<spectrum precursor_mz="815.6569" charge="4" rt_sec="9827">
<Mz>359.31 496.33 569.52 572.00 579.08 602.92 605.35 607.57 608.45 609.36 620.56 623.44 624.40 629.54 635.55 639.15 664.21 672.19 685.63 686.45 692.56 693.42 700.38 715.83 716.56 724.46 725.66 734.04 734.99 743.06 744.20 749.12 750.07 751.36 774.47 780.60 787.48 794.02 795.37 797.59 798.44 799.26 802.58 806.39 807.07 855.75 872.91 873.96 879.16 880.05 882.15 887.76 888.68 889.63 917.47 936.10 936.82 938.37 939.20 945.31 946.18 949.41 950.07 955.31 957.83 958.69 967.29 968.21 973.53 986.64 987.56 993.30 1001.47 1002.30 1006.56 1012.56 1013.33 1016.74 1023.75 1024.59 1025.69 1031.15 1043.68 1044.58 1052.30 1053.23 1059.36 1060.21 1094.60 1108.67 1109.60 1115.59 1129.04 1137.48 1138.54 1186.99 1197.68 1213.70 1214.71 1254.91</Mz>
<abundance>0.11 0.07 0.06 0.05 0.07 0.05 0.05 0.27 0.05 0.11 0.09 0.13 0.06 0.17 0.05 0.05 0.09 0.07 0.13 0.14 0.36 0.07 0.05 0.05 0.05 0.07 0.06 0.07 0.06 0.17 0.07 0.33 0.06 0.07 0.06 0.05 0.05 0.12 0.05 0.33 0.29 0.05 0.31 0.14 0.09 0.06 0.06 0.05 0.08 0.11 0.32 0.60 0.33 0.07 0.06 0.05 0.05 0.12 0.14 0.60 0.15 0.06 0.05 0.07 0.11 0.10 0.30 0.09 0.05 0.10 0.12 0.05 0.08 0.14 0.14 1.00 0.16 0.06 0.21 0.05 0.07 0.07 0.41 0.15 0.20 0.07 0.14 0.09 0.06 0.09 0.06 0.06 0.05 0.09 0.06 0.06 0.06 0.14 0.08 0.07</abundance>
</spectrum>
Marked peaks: 359.31 y3 +SPR, 496.33 y4 +H, 609.36 y5 +I, 724.46 y6 +D, 986.64 y8 +VY, 1043.68 y9 +G, 1213.70 y11 +GL, 607.57 y11^2+, 664.21 y12^2+ +I, 692.56 y13^2+ +G, 749.12 y14^2+ +L, 806.39 y15^2+ +D, 945.31 y17^2+ +NY, 1059.36 y19^2+ +DI, 1254.91 y22^2+ +DFE, 1012.56 y27^3+, 623.44 b6, 751.36 b7 +K, 629.54 b11^2+, 743.06 b13^2+ +IN, 882.15 b15^2+ +YD, 967.29 b17^2+ +LG, 1023.75 b18^2+ +I, 1052.30 b19^2+ +G, 1108.67 b20^2+ +L, 1137.48 b21^2+ +G, 797.59 y15-H2O^2+, 605.35 b6-H2O, 887.76 y7 or y16^2+, 624.40 b6 isotope, 1044.58 y9 isotope, 1214.71 y11 isotope
Match: SHGDLIKDFEDINYDLGIGLGVYDIHSPR isolated at M+1, 65%; SHGDLIKDFEDIN(+0.98)YDLGIGLGVYDIHSPR, 20%
The 1 Da shift has two readings: isotope or deamidation.
Neutral mass: 3258.598 Da (M+1 peak)

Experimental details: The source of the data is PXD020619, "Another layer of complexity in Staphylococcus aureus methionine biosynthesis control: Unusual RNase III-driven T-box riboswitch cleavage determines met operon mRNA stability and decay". The sample originates from Staphylococcus aureus subsp. aureus str. Newman. The peptides result from digestion with trypsin. Peptide fragmentation: CID. Expect fragment mass errors of up to 0.5 m/z.